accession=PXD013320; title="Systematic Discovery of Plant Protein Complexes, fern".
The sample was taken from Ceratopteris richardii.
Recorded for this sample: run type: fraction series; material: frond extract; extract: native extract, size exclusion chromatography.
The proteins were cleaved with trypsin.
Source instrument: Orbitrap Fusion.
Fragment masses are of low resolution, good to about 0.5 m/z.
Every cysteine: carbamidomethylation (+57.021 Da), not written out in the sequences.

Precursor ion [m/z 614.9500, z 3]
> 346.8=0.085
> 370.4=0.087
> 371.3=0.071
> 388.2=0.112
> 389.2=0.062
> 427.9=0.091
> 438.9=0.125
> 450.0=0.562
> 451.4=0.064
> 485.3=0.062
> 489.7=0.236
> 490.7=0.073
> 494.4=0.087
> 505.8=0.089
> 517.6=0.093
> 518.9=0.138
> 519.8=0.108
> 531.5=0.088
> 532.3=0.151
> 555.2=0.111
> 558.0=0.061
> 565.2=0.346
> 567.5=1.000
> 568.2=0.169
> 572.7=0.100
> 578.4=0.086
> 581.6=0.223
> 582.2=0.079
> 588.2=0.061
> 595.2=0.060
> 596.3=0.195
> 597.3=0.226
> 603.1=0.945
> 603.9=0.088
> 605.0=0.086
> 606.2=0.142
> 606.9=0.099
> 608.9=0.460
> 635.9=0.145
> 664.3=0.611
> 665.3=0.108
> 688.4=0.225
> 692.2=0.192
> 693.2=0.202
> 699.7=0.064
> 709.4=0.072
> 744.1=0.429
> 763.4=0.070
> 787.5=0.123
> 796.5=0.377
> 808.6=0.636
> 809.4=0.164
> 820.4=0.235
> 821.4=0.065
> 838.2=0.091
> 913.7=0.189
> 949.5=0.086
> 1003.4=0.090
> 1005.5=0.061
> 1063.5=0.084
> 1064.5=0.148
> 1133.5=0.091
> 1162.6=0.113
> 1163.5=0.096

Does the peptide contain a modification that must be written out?
Nope.

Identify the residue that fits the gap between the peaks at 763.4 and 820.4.
Measured gap 57.0 versus residue mass 57.0: a match to glycine (G).

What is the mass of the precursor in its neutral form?
Subtract 1.00728 from the m/z and multiply the result by 3: 1841.828 Da.

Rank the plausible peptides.
QVESEHPSEGVVDSESK (near certain, 99%)

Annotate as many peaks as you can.
y4 (450.0) | y5 (565.2) | y6 (664.3) | y7 (763.4) | y8 (820.4) | y9 (949.5) | y10^2 (518.9) | y11 (1133.5) | y11^2 (567.5) | y12^2 (635.9) | y14^2 (744.1) | y15^2 (808.6) | b5-18 (555.2) | b6-18 (692.2) | b6-17 (693.2) | b9-18 (1005.5) | b13-18^2 (688.4) | b15-18^2 (796.5) | prec-18^3 (608.9) | y6 iso1 (665.3) | y8 iso1 (821.4)

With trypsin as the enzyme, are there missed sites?
The peptide contains none.